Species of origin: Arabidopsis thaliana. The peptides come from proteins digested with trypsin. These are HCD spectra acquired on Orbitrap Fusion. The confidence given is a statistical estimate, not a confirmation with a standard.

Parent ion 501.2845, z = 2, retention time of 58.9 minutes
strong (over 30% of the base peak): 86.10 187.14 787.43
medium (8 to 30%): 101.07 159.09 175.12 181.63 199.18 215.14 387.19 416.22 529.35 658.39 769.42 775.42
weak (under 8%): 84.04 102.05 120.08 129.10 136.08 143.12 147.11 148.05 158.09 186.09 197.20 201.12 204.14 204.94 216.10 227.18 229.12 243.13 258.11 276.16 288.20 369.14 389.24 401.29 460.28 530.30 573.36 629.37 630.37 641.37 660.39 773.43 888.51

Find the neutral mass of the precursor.
1000.554 Da, from (m/z − 1.00728) × 2.

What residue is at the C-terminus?
Arginine, symbol R.

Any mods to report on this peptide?
No modifications to list.

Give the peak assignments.
175.12 (y1), 288.20 (y2), 401.29 (y3), 529.35 (y4), 658.39 (y5), 787.43 (y6), 215.14 (b2), 158.09 (y1-NH3), 769.42 (y6-H2O), 187.14 (a2), 243.13 (int LE), 258.11 (int EQ), 84.04 (immonium E-H2O), 86.10 (immonium L/I), 101.07 (immonium Q), 102.05 (immonium E)

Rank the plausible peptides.
TLEEQLLR (confidence 99%)
Probable co-eluting peptide: LIDSIAIEK (2+, m/z 501.30): 147.11 (y1), 227.18 (b2), 276.16 (y2), 389.24 (y3), 460.28 (y4), 573.36 (y5), 660.39 (y6), 775.42 (y7), 888.51 (y8)